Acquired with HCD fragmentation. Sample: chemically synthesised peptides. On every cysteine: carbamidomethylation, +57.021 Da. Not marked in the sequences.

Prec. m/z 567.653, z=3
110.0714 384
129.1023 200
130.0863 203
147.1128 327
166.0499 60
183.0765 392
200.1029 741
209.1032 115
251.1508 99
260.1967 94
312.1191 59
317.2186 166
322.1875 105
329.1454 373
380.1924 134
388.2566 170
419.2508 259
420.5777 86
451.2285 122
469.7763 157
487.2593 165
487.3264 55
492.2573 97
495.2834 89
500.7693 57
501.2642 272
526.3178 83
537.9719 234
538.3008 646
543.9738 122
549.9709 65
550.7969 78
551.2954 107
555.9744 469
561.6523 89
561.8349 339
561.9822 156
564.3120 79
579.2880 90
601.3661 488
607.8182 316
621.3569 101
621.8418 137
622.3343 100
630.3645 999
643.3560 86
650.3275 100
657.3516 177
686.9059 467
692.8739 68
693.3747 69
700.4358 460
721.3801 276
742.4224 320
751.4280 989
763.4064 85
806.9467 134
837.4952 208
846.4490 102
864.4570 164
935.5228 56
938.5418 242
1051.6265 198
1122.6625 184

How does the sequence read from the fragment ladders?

Converting the precursor at m/z 567.653 (3+) to neutral mass gives 1699.937 Da.

y series read C-terminus first; origin at water plus a proton (19.018):
y1 147.1128: +128.0950 = K
y2 260.1967: +113.0839 = L/I
y3 317.2186: +57.0219 = G
y4 388.2566: +71.0380 = A
y5 487.3264: +99.0698 = V
y6 601.3661: +114.0397 = N
y7 700.4358: +99.0697 = V
y8 837.4952: +137.0594 = H
y9 938.5418: +101.0466 = T
y10 1051.6265: +113.0847 = L/I
y11 1122.6625: +71.0360 = A
Interval from the last y ion to the full peptide (MH+): 578.28 = a gap of unknown composition

b series, read from the N-terminus, starting from a proton (1.007):
b2 200.1029: +199.0956 = a gap consistent with A + Q
b3 329.1454: +129.0425 = E
b5 579.2880: +250.1426 = a gap consistent with H + L/I
b6 650.3275: +71.0395 = A
b7 763.4064: +113.0789 = L/I
b8 864.4570: +101.0506 = T

So far the sequence reads [199.0956 Da]E[250.1426 Da]ALTHVNVAGLK, with masses in place of the unread parts. L = Leu or Ile.

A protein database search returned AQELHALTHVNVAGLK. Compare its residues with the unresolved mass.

Gap 199.0956 -> AQ (199.096)
Gap 250.1426 -> LH (250.143)
The whole peptide comes to 1699.937 Da, against 1699.937 measured.

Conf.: very high, 99%
Explained peaks: [(110.0714, "imm(H)"), (129.1023, "y1-H2O"), (130.0863, "y1-NH3"), (147.1128, "y1"), (183.0765, "b2-NH3"), (200.1029, "b2"), (209.1032, "internal HA"), (251.1508, "internal LH"), (260.1967, "y2"), (312.1191, "b3-NH3"), (317.2186, "y3"), (322.1875, "internal LHA"), (329.1454, "b3"), (380.1924, "internal ELH"), (388.2566, "y4"), (419.2508, "y8++"), (451.2285, "internal ELHA"), (469.7763, "y9++"), (487.3264, "y5"), (492.2573, "b9-H2O++"), (501.2642, "b9++"), (526.3178, "y10++"), (543.9738, "y15+++"), (550.7969, "b10++"), (551.2954, "a5"), (561.6523, "prec-H2O+++"), (561.8349, "y11++"), (561.9822, "prec-NH3+++"), (579.2880, "b5"), (601.3661, "y6"), (607.8182, "b11++"), (621.3569, "y12-H2O++"), (622.3343, "a6"), (630.3645, "y12++"), (650.3275, "b6"), (657.3516, "b12++"), (686.9059, "y13++"), (692.8739, "b13++"), (693.3747, "b13++ isotope"), (700.4358, "y7"), (721.3801, "b14++"), (742.4224, "y14-H2O++"), (751.4280, "y14++"), (763.4064, "b7"), (806.9467, "y15-NH3++"), (837.4952, "y8"), (846.4490, "b8-H2O"), (864.4570, "b8"), (938.5418, "y9"), (1051.6265, "y10"), (1122.6625, "y11")]